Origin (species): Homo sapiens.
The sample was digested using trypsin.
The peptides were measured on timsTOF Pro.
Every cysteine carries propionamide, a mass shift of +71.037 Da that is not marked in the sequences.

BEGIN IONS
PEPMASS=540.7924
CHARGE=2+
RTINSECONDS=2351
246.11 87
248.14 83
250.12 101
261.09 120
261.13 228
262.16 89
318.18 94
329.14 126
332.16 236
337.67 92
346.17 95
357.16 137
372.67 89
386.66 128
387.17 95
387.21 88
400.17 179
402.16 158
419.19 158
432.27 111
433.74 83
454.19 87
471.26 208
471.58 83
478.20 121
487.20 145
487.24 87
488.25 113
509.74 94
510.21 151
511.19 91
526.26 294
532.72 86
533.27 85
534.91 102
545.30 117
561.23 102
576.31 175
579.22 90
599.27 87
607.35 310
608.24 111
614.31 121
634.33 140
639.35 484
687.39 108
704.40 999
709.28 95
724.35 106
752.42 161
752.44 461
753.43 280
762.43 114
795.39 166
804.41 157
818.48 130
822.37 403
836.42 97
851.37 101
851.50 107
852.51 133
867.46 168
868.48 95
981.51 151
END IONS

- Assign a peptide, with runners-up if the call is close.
  NDVLLYTSR
Estimated probability: 0.99

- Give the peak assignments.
  y2+ 262.16
b3+ 329.14
y3-NH3+ 346.17
y4+ 526.26
y5+ 639.35
y6+ 752.44
y7+ 851.50